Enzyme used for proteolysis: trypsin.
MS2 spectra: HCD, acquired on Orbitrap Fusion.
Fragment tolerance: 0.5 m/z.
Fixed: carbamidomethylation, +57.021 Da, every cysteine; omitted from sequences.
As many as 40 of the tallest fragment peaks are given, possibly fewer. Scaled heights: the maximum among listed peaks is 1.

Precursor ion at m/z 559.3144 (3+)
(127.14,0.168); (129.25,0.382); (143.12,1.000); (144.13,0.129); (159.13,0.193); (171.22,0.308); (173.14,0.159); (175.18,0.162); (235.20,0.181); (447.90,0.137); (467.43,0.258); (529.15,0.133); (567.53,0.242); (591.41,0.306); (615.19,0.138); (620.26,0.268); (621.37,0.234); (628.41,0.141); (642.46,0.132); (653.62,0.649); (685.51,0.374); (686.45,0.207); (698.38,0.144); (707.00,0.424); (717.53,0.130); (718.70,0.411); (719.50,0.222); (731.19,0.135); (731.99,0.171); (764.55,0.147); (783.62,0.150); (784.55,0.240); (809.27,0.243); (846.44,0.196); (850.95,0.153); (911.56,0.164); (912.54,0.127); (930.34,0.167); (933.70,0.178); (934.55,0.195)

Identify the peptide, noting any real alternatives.
ATHELLVQVGGPWLR
Conf.: secure, 99%

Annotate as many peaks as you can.
immonium W = 159.13, b2 = 173.14, y1 = 175.18, y5 = 628.41, y6 = 685.51, y6 M+1 = 686.45, b7 = 764.55, y7 = 784.55